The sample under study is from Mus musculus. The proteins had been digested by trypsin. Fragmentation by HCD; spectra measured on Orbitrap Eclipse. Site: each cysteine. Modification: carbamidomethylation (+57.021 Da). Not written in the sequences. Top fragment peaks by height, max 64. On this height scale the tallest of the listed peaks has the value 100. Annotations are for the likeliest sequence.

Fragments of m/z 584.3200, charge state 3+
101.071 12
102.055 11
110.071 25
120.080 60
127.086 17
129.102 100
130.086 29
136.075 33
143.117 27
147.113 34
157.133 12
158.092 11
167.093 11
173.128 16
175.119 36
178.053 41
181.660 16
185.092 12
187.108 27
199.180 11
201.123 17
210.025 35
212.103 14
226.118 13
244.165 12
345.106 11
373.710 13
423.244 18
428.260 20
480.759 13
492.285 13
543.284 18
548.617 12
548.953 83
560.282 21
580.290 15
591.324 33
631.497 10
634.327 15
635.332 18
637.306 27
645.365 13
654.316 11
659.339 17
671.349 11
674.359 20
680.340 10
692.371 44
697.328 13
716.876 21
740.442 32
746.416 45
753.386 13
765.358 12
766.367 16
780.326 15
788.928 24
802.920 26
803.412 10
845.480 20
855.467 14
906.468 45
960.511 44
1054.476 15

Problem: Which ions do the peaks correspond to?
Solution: y_1 (147.11); y_6 (645.37); y_7 (746.42); y_7++ (373.71); y_8 (845.48); y_8++ (423.24); y_9 (960.51); y_9++ (480.76); b_4 (428.26); b_5 (591.32); b_6 (692.37); b_8 (906.47); b_14++ (753.39); b_15++ (802.92); y_1-H2O (129.10); y_1-NH3 (130.09); b_2-NH3++ (120.08); b_6-H2O (674.36); imm E (102.06); imm Y (136.08)

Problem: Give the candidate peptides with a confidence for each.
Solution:
#1 RVTAYTVDVTGREGVK	confident

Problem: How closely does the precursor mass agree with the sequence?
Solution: Expected m/z 584.3197; deviation +0.5 ppm.